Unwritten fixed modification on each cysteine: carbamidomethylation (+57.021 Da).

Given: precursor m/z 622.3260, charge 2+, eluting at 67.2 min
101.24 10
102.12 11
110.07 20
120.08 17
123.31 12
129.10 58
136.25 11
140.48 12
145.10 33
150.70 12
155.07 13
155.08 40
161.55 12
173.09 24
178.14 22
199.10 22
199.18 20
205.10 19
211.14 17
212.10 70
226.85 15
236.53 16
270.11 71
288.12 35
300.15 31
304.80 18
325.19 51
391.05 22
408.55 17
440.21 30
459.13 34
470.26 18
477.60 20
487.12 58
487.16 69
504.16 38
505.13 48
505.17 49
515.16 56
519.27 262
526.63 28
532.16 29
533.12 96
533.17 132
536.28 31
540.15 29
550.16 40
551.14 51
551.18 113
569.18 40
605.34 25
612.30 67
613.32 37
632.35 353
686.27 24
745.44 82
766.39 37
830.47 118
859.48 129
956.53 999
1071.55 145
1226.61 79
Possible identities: {"ATDPNILGRTW": "high"}
Calculated mass: 1242.6357 Da
Matched intensity: 61%
Bond coverage: 7 of 10
From protein: DNA-dependent protein kinase catalytic subunit (PRKDC, P78527)
Order not fixed by the main ion series: A1-T2, G8-T10
What each peak is: 145.10: a2, 155.08: b2-H2O, 173.09: b2, 205.10: y1, 212.10: internal-PN, 270.11: b3-H2O, 288.12: b3, 325.19: internal-PNI, 440.21: internal-DPNI, 470.26: y8-NH3++, 519.27: y4, 536.28: y9++, 612.30: b6, 613.32: parent-H2O++, 632.35: y5, 745.44: y6, 859.48: y7, 956.53: y8, 1071.55: y9

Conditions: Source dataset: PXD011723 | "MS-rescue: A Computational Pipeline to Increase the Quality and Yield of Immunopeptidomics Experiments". The origin of the sample is Homo sapiens. Undigested sample; no protease applied. Instrument: Orbitrap Fusion Lumos.